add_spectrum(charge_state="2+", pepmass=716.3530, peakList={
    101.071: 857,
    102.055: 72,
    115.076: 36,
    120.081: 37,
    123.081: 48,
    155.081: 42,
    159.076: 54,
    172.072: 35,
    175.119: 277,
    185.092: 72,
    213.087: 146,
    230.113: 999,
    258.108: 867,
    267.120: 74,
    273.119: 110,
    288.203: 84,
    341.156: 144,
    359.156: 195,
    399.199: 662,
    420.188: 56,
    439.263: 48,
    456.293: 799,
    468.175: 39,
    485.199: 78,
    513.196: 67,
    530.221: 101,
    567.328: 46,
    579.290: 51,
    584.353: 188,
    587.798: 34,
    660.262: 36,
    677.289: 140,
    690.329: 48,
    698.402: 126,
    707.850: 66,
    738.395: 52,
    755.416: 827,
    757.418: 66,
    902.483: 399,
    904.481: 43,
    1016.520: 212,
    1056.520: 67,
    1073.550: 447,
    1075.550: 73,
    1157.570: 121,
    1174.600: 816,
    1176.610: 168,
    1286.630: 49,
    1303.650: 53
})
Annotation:
a2: 230.113
b2: 258.108
a1: 101.071
y7: 755.416
y11: 1174.600
y4: 456.293
y10: 1073.550
y8: 902.483
y1: 175.119
y9: 1016.520
b3: 359.156
y5: 584.353
b6: 677.289
y11-17: 1157.570
int. TGN: 273.119
b5: 530.221
y2: 288.203
immonium E: 102.055
b5-17: 513.196
y10-17: 1056.520
int. TGNF: 420.188
int. TG: 159.076
y12: 1303.650
y7-17: 738.395
y11-17^2: 579.290
y4-17: 439.263
y5-17: 567.328
immonium F: 120.081
b6-17: 660.262
int. GN: 172.072
y11^2: 587.798
Best match: [Carbamidomethyl]-AETGNFGNQPALR, probability 45% / AE[Carbamidomethyl]TGNFGNQPALR, probability 35% / something unlisted, probability 20%
Same sequence; the site is what is uncertain.

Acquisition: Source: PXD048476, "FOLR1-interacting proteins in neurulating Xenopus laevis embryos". The sample was taken from Xenopus laevis. Enzymatic digestion was performed using trypsin. Run on Q Exactive.